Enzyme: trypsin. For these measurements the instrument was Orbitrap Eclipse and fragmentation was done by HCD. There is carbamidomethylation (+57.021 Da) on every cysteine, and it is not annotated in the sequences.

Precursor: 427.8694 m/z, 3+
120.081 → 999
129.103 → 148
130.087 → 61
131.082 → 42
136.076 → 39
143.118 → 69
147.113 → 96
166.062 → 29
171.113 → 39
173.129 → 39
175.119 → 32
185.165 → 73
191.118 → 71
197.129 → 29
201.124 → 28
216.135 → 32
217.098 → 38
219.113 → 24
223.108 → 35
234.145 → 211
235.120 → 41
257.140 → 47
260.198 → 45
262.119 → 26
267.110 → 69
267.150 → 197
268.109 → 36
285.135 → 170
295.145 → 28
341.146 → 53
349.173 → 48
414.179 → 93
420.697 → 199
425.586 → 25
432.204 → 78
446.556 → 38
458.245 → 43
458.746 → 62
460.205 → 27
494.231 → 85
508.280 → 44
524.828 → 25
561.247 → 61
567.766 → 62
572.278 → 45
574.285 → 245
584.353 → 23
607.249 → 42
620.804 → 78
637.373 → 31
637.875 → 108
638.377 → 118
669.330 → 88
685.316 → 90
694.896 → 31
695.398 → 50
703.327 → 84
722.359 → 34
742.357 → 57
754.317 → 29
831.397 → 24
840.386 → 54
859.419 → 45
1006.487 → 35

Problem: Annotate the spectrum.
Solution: 147.113 -> y1 +K; 234.145 -> y2 +S; 349.173 -> y3 +D; 574.285 -> y5 +PQ; 703.327 -> y6 +E; 840.386 -> y7 +H; 420.697 -> y7++; 494.231 -> y8++ +F; 567.766 -> y9++ +F; 295.145 -> b2 +FF; 129.103 -> y1-H2O; 130.087 -> y1-NH3; 216.135 -> y2-H2O; 460.205 -> y4-NH3; 685.316 -> y6-H2O; 267.150 -> a2; 257.140 -> internal-FH-CO; 267.110 -> internal-HE; 285.135 -> internal-FH; 341.146 -> internal-PQD; 414.179 -> internal-FHE; 432.204 -> internal-FFH; 561.247 -> internal-FFHE; 120.081 -> imm F

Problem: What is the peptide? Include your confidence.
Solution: {"FFFHEPQDSK": 0.99}

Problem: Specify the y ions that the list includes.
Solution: y1, y2, y3, y5, y6, y7, y8 and y9.

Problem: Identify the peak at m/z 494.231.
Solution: The ion y8++ gives the peak at m/z 494.231; it corresponds to the last 8 residues (FHEPQDSK), charge 2+.